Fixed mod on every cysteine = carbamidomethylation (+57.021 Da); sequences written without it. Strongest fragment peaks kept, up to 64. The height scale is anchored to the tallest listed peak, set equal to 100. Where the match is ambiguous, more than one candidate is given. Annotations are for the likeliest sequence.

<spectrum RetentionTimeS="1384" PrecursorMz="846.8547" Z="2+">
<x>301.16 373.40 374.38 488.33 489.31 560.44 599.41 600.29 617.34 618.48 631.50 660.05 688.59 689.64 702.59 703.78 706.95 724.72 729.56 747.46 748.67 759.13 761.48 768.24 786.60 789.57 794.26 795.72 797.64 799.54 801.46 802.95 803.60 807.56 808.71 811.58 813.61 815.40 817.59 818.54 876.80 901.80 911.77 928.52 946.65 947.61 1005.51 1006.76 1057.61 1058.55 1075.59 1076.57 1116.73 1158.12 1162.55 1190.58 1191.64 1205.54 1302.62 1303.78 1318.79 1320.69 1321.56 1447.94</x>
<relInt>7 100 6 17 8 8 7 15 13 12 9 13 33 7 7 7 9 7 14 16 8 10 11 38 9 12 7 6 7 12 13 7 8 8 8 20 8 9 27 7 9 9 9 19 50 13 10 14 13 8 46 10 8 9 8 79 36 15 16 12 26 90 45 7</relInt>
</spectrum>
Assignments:
| m/z | ion |
|---|---|
| 373.40 | y3 |
| 374.38 | y3 isotope |
| 488.33 | y4 |
| 599.41 | y5-H2O |
| 600.29 | b6-H2O or y5-NH3 |
| 617.34 | y5 |
| 660.05 | y11++ |
| 688.59 | y6 |
| 689.64 | y6 isotope |
| 724.72 | y12++ |
| 729.56 | b7-H2O |
| 747.46 | b7 |
| 759.13 | y13-H2O++ |
| 768.24 | y13++ |
| 799.54 | y7-H2O |
| 811.58 | y14++ |
| 817.59 | y7 |
| 818.54 | y7 isotope |
| 928.52 | y8-H2O |
| 946.65 | y8 |
| 947.61 | y8 isotope |
| 1005.51 | b9 |
| 1057.61 | y9-H2O |
| 1075.59 | y9 |
| 1190.58 | y10 |
| 1191.64 | y10 isotope |
| 1205.54 | b11 |
| 1302.62 | b12-H2O |
| 1303.78 | b12-H2O isotope |
| 1318.79 | y11 |
| 1320.69 | b12 |
| 1321.56 | b12 isotope |
| 1447.94 | y12 |
Suggested sequence: ASSEKDEEEAEDPEK (high, 99%)
Elemental formula: C67H105N17O34
Mass error: -3.6 ppm
Explained intensity: 76%
Cleavages seen: 12 of 14
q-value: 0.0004
Order not shown by the fragments: P13-K15

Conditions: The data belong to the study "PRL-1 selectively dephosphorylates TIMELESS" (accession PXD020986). Sample species: Drosophila melanogaster. Conditions of this sample: strain: S2; material: cells, immunoprecipitated gel band. Enzymatic digestion was performed using trypsin. Fragmentation: CID; instrument: LTQ Orbitrap Elite. Fragment tolerance: 0.5 m/z.